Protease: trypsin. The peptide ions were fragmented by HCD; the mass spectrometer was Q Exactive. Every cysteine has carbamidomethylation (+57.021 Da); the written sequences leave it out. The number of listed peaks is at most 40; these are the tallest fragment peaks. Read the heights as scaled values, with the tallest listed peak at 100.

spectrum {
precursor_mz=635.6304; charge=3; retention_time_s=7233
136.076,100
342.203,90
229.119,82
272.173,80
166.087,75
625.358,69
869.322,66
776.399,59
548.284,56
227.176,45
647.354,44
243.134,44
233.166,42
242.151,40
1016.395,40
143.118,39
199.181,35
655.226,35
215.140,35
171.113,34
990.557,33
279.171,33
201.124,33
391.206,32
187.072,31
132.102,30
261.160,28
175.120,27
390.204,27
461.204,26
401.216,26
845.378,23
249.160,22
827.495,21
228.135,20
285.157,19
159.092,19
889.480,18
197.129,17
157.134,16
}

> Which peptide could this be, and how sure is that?
HGNCDAVDFLEVFEPR
Estimated confidence: very strong

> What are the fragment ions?
175.120  y1
272.173  y2
342.203  internal LEV
390.204  internal FLE
401.216  y3
548.284  y4
647.354  y5
655.226  b6
776.399  y6
869.322  b8
889.480  y7
1016.395  b9

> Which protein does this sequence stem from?
CUB domain-containing protein (NEMVEDRAFT_v1g35437, A7S3E4), residues 56 to 71.

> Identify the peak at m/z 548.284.
Identity of m/z 548.284: y4 - the last 4 residues (FEPR), charge 1+.

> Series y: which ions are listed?
y1, y2, y3, y4, y5, y6 and y7.